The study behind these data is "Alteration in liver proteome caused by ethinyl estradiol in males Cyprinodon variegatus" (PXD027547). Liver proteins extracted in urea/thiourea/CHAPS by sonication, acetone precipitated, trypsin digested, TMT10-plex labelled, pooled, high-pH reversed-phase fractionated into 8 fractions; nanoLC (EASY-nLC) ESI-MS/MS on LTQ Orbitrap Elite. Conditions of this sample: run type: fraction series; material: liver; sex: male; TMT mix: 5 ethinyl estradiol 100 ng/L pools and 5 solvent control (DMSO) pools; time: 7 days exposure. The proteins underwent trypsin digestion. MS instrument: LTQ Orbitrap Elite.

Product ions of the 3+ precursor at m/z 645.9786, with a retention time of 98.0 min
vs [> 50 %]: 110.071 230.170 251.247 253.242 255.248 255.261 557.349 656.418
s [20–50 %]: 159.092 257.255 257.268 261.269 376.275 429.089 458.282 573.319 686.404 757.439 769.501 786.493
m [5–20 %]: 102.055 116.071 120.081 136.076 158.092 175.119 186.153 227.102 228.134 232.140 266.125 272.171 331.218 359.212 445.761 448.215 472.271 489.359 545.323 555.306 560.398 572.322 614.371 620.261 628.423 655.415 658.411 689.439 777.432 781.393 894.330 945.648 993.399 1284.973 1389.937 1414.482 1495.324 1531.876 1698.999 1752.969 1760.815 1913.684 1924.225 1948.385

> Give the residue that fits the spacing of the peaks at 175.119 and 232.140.
The spacing comes out at 57.021. That corresponds to glycine (G), residue mass 57.021.

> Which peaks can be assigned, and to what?
102.055: immonium E
158.092: y1-NH3
159.092: immonium W
175.119: y1
230.170: intact tag
232.140: y2
448.215: y4
472.271: b3
545.323: a4
555.306: b4-H2O
573.319: b4
620.261: y6
658.411: a5
686.404: b5
757.439: b6
894.330: y8
993.399: y9

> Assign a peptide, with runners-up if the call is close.
  [+229.1629]-GQGTIAWVNC[+57.0215]GDSEGR (99%)

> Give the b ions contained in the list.
b3, b4, b5 and b6.

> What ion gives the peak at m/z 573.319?
That peak, m/z 573.319, is b4: the first 4 residues (GQGT), charge 1+.